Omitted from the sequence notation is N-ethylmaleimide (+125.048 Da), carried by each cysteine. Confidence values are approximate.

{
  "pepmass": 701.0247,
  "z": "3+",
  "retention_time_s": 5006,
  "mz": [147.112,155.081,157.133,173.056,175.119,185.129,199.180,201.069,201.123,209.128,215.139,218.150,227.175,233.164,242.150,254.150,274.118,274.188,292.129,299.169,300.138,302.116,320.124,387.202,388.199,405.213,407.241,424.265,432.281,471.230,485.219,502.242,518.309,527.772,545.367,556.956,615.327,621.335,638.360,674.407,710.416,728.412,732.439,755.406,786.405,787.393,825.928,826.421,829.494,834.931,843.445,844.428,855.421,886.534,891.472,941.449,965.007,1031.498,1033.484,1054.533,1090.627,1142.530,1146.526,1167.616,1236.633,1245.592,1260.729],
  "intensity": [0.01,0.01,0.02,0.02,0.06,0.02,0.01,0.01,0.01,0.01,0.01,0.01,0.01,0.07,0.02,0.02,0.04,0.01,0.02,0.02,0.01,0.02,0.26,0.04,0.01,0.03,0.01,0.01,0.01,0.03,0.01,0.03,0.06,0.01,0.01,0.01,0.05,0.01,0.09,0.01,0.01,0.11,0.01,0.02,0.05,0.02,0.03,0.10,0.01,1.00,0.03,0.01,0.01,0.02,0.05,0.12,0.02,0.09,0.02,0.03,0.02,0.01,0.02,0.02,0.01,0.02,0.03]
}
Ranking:
* GDFIPGLRVDGMDILCVR 99%
Chemical formula: C92H149N25O27S2 | Cleavages seen: 13 of 17 | Observed mass: 2100.052 Da
Fragment matches: y1 = 175.119, y2 = 274.188, y3 = 502.242, y4 = 615.327, y5 = 728.412, y6 = 843.445, y8 = 1031.498, y9 = 1146.526, y10 = 1245.592, y13^2+ = 786.405, y14^2+ = 834.931, y15^2+ = 891.472, y16^2+ = 965.007, b2 = 173.056, b3 = 320.124, y3-NH3 = 485.219, y14-H2O^2+ = 825.928, b3-H2O = 302.116, a3 = 292.129, int(PG) = 155.081, int(IL-CO) = 199.180, int(IL) = 227.175, int(PGLR) = 424.265, int(PGLRVD) = 638.360
Looks chimeric with: LANFGGLAVGLGFGALAEVAKK/3 at m/z 701.74, with y1 = 147.112, b2 = 185.129, b3 = 299.169, y9 = 886.534, y11 = 1090.627, y13 = 1260.729

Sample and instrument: The material is from Rattus norvegicus. Sample conditions: material: cardiac mitochondria; treatment: ex vivo ischemia-reperfusion; medium: hyperglycemic Krebs-Henseleit buffer. Digestion of the proteins employed trypsin. The measurements were made on Q Exactive HF.